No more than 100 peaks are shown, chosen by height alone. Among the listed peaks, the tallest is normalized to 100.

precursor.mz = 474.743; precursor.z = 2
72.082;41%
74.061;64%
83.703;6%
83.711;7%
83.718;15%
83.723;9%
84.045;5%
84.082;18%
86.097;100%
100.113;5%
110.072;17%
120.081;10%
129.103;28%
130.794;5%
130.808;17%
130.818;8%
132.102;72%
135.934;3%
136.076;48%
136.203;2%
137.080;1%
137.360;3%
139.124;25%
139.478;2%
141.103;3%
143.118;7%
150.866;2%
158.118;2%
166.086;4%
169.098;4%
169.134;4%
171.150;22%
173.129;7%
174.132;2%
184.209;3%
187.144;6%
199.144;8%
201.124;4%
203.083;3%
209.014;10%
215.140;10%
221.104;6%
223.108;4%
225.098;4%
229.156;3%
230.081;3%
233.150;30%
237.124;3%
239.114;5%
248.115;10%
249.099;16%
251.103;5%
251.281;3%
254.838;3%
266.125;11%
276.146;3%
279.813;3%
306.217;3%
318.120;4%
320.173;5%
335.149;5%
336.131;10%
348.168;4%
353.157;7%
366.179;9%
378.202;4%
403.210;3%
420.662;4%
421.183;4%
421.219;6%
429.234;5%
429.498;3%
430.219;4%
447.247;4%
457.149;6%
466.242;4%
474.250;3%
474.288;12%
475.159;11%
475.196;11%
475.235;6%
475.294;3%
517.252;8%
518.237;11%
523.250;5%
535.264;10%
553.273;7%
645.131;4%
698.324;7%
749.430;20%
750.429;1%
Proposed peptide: QHSISYTL
ID confidence: confident, 99%
PTMs: none
Molecular formula: C42H65N11O14
Share of listed intensity explained: 49%
Measured neutral mass: 947.471 Da
Order not shown by the fragments: Q1-H2
Fragment annotation:
T immonium: 74.061
Q-17 immonium: 84.045
L/I immonium: 86.097
H immonium: 110.072
y1: 132.102
Y immonium: 136.076
Y immonium 13C: 137.080
int(SI-28): 173.129
int(SI-28) 13C: 174.132
int(SI): 201.124
y2-18: 215.140
int(SY-28): 223.108
int(HS): 225.098
y2: 233.150
b2-18: 248.115
b2-17: 249.099
int(SY): 251.103
b2: 266.125
b3-18: 335.149
b3-17: 336.131
b3: 353.157
y3-18: 378.202
b4: 466.242
b5-18: 535.264
b5: 553.273
b6-18: 698.324

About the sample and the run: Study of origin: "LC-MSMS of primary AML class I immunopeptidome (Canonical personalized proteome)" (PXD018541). The origin of the sample is Homo sapiens. Recorded for this sample: material: leukemic blasts; clinical group: acute myeloid leukemia; extract: MHC class I peptides. Peptides analyzed as is, no protease digest. What were the spectra measured on? Q Exactive HF.